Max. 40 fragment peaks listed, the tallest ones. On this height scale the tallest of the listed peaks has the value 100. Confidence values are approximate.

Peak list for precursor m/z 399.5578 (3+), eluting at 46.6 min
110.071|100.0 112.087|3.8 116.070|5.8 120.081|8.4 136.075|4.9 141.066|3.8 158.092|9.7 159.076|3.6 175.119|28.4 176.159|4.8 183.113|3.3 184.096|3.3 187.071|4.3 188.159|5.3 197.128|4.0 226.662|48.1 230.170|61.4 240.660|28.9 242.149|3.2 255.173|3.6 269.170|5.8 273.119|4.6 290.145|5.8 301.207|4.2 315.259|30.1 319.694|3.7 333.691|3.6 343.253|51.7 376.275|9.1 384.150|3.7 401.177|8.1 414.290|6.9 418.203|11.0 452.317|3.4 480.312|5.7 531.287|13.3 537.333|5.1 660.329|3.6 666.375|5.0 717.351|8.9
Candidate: (+229.16)-LHGELQDR
Posterior probability: 99%
Also possible: n/a
Modified residues: a TMT 6/10/11-plex tag on the N-terminus; Precursor error: +0.3 ppm; Explained intensity: 77%; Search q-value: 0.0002
Labelled peaks: 110.071 imm H, 230.170 whole tag, 343.253 b1, 315.259 a1, 240.660 b2(2+), 175.119 y1, 531.287 y4, 418.203 y3, 158.092 y1-NH3, 717.351 y6, 401.177 y3-NH3, 269.170 b3(2+), 290.145 y2, 480.312 b2, 537.333 b3, 666.375 b4, 273.119 y2-NH3, 187.071 internal-GE, 112.087 imm R-NH3, 333.691 b4(2+), 660.329 y5, 159.076 internal-GE-CO, 452.317 a2, 242.149 internal-LQ

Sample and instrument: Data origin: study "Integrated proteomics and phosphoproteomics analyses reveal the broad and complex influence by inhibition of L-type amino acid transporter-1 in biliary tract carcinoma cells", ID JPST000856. Organism: Homo sapiens. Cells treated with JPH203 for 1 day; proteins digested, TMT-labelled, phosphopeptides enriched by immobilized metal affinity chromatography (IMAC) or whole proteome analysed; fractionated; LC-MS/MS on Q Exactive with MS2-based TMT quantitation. Recorded for this sample: strain: KKU-100; material: biliary tract cancer cells; extract: whole proteome. Protein digestion was performed with trypsin. MS used: Q Exactive.